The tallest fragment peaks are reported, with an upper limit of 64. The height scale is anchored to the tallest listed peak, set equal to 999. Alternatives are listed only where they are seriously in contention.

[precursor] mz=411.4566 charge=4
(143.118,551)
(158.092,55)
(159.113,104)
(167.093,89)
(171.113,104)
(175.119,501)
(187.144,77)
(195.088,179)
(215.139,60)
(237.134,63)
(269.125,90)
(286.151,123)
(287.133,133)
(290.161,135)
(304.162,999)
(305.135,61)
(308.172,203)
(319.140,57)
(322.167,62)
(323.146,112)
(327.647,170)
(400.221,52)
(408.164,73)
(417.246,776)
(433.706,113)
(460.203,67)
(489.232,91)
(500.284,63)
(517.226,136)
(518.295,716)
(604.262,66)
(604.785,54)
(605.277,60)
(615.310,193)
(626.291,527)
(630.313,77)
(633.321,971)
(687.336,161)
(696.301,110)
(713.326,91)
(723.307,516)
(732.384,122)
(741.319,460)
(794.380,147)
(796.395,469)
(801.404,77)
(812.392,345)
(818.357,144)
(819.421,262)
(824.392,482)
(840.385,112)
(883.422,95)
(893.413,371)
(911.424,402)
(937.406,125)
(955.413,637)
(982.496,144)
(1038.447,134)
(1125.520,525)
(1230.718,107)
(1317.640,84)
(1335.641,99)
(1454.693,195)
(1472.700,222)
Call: AVHGQHGHSVDTLER (secure)
Monoisotopic mass: 1641.7972 Da
Precursor error: +0.1 ppm
Explained intensity: 68%
Cleavages seen: 11 of 14
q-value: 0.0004
Observed mass: 1641.797 Da
Specificity: one end was not made by the enzyme
Residues whose order the peaks leave open: A1-V2, G4-H6
Labelled peaks: a2 = 143.12 | y1-NH3 = 158.09 | int(HG-CO) = 167.09 | b2 = 171.11 | y1 = 175.12 | int(TL-CO) = 187.14 | int(HG) = 195.09 | int(TL) = 215.14 | int(VH) = 237.13 | y2-H2O = 286.15 | y2-NH3 = 287.13 | b3-H2O = 290.16 | y2 = 304.16 | b3 = 308.17 | int(HGQ) = 323.15 | y3-NH3 = 400.22 | y3 = 417.25 | int(HGQH) = 460.20 | y4-H2O = 500.28 | y4 = 518.30 | b12-H2O++ = 604.79 | b12-NH3++ = 605.28 | y5-H2O = 615.31 | b6 = 630.31 | y5 = 633.32 | b7 = 687.34 | y6 = 732.38 | a8 = 796.40 | y7-H2O = 801.40 | y7 = 819.42 | b8 = 824.39 | b9-H2O = 893.41 | b9 = 911.42 | b11 = 1125.52 | y12-H2O = 1317.64 | y12 = 1335.64 | y13-H2O = 1454.69 | y13 = 1472.70

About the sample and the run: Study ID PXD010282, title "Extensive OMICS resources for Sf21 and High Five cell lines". Species listed for the study: Spodoptera frugiperda and Trichoplusia ni. Recorded for this sample: strain: High Five; material: cells; extract: tryptic peptides, high pH reversed-phase prefractionated; method: MaxQuant Andromeda peak list, HCD FTMS. Proteolytic enzyme: trypsin. Fragment m/z values are singly charged equivalents where a charge could be assigned, and as recorded otherwise.